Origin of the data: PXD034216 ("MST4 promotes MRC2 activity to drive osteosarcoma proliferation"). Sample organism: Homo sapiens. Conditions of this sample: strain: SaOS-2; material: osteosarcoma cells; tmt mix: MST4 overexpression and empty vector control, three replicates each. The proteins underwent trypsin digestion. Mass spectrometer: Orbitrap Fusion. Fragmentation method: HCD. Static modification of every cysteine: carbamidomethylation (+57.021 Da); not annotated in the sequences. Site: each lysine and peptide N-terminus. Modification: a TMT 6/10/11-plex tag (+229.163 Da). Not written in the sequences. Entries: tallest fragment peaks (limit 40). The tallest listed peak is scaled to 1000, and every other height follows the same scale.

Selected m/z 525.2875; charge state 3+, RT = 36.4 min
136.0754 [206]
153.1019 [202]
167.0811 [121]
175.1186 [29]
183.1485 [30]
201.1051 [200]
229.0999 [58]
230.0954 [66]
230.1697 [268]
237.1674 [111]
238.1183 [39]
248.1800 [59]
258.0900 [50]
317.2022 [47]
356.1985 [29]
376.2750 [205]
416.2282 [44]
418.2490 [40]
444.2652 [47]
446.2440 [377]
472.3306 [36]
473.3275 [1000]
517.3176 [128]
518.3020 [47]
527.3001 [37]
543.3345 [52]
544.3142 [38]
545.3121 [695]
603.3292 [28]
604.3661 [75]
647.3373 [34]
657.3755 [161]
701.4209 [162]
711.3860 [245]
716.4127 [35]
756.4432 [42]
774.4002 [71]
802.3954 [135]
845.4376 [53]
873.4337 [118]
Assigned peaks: y1 at 376.2750, y2 at 473.3275, y2²⁺ at 237.1674, y3 at 604.3661, y4 at 701.4209, b1 at 317.2022, b2 at 446.2440, b3 at 545.3121, b5 at 802.3954, b6 at 873.4337, b3-H2O at 527.3001, a2 at 418.2490, a3 at 517.3176, a5 at 774.4002, a6 at 845.4376, internal-PM-CO at 201.1051, internal-PM at 229.0999, internal-PC-CO at 230.0954, internal-PC at 258.0900, whole tag at 230.1697
Sequence: SEVPCAPMPK (0.99)
Elemental formula: C63[13C]8H118N14[15N]2O19S2
Calculated monoisotopic mass: 1572.8410 Da
Precursor mass error: -0.2 ppm
Intensity explained: 72%
Bonds covered: 8 of 9
Protein: Ribonucleases P/MRP protein subunit POP1 (POP1, Q99575)
Precursor neutral mass: 1572.841 Da
Order taken from the database: P4-C5